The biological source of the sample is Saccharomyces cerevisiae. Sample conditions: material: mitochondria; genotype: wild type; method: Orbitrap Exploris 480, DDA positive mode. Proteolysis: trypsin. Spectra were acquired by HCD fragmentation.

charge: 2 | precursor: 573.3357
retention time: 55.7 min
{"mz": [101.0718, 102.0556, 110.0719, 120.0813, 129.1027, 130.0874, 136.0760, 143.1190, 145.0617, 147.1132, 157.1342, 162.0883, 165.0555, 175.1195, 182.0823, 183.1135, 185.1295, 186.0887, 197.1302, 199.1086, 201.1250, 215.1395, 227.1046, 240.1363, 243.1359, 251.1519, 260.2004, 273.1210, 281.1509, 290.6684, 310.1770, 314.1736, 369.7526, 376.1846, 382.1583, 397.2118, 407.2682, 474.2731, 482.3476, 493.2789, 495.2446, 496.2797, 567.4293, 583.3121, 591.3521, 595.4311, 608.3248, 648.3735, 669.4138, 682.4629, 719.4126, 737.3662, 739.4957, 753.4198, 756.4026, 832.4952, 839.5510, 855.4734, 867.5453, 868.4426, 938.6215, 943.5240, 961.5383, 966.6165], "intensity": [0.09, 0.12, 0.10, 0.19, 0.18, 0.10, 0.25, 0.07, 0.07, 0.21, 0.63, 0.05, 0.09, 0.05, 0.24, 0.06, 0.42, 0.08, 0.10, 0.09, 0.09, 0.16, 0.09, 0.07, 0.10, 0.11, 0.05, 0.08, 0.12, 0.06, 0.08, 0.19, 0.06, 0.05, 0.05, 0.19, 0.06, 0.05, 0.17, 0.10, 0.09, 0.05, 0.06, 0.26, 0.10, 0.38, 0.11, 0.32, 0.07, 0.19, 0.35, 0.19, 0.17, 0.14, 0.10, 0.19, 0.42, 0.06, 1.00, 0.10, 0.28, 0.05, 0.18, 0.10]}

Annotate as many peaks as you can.
y1+: 147.1132
y2+: 260.2004
y3+: 407.2682
y5+: 591.3521
y6+: 648.3735
y7+: 719.4126
y8+: 832.4952
y9+: 961.5383
b2+: 185.1295
b3+: 314.1736
y1-H2O+: 129.1027
y1-NH3+: 130.0874
y9-H2O+: 943.5240
a2+: 157.1342
immonium E: 102.0556
immonium F: 120.0813

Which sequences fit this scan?
ALELAGPSFIK (0.99)
Likely interfering peptide: M[Oxidation]PHLIELDGLSVSYK (3+), giving y2+ 310.1770, b3+ 382.1583, y3+ 397.2118, b4+ 495.2446, y4+ 496.2797, y5+ 583.3121, b5+ 608.3248, b6+ 737.3662, y7+ 753.4198, y8+ 868.4426